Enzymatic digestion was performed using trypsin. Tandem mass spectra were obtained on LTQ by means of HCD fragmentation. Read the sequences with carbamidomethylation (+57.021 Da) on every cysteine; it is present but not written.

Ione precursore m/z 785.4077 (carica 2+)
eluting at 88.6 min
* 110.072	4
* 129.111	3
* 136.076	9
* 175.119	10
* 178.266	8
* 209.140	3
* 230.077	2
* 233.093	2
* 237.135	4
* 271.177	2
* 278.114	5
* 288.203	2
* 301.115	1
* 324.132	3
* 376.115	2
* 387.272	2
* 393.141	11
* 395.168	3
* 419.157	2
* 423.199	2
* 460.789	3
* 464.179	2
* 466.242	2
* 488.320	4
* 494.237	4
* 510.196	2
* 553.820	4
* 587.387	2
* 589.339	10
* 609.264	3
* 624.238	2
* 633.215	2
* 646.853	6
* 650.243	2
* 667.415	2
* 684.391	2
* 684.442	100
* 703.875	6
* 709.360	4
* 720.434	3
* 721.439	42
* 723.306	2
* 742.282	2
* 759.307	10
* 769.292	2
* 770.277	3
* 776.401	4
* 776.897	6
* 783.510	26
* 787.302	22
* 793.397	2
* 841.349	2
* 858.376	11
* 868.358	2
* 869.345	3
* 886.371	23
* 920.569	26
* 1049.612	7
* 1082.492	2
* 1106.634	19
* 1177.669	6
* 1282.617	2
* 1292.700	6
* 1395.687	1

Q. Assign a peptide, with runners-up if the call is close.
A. YNDAGEHVPVTVLR (firm, 99%)

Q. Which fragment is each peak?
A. 110.072 (imm. H) | 136.076 (imm. Y) | 175.119 (y(1)) | 209.140 (internal HV-28) | 230.077 (internal ND) | 237.135 (internal HV) | 271.177 (y(2)-17) | 278.114 (b(2)) | 288.203 (y(2)) | 301.115 (internal NDA) | 324.132 (internal GEH) | 376.115 (b(3)-17) | 387.272 (y(3)) | 393.141 (b(3)) | 395.168 (internal AGEH) | 423.199 (internal GEHV) | 460.789 (y(8)^2+) | 464.179 (b(4)) | 488.320 (y(4)) | 553.820 (y(10)^2+) | 587.387 (y(5)) | 589.339 (y(11)^2+) | 633.215 (b(6)-17) | 646.853 (y(12)^2+) | 650.243 (b(6)) | 667.415 (y(6)-17) | 684.442 (y(6)) | 703.875 (y(13)^2+) | 759.307 (a(7)) | 769.292 (b(7)-18) | 770.277 (b(7)-17) | 776.401 (precursor-18^2+) | 776.897 (precursor-17^2+) | 783.510 (y(7)) | 787.302 (b(7)) | 858.376 (a(8)) | 868.358 (b(8)-18) | 869.345 (b(8)-17) | 886.371 (b(8)) | 920.569 (y(8)) | 1049.612 (y(9)) | 1082.492 (b(10)) | 1106.634 (y(10)) | 1177.669 (y(11)) | 1282.617 (b(12)) | 1292.700 (y(12)) | 1395.687 (b(13))

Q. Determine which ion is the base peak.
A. The identity of the m/z 684.442 peak is y(6): the last 6 residues (PVTVLR), charge 1+.

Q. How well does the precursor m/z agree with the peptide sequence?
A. theoretical_mz=785.4046; error=+3.9 ppm.